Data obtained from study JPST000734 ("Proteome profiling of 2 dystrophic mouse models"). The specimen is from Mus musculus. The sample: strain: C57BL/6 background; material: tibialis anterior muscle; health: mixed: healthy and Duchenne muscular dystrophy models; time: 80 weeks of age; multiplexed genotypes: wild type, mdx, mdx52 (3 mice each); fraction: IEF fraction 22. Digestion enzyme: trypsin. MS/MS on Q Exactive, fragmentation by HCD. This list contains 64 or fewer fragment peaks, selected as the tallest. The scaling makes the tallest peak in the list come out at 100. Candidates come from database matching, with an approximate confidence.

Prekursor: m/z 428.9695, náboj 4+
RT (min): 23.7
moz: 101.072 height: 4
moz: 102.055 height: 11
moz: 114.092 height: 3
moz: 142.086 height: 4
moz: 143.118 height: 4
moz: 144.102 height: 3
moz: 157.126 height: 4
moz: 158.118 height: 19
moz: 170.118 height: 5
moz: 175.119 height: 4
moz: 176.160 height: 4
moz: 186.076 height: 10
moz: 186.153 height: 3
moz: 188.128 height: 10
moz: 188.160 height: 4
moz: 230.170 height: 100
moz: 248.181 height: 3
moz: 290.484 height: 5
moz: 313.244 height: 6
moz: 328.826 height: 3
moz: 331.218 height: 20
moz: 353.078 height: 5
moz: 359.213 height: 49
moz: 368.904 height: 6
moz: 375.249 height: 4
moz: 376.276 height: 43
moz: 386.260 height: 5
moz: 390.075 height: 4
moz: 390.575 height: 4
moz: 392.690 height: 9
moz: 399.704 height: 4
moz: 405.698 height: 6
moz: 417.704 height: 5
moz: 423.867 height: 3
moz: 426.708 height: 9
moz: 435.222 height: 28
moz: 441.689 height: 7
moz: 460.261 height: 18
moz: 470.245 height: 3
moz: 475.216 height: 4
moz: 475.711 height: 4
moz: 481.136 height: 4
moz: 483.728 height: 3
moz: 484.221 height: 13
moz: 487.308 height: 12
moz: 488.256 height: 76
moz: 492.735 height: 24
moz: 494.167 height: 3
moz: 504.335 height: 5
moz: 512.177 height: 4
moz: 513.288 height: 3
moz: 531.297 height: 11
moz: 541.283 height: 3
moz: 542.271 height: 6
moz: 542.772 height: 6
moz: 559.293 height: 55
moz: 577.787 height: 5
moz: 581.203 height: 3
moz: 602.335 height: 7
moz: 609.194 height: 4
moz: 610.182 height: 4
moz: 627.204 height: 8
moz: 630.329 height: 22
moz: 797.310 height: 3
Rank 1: unassigned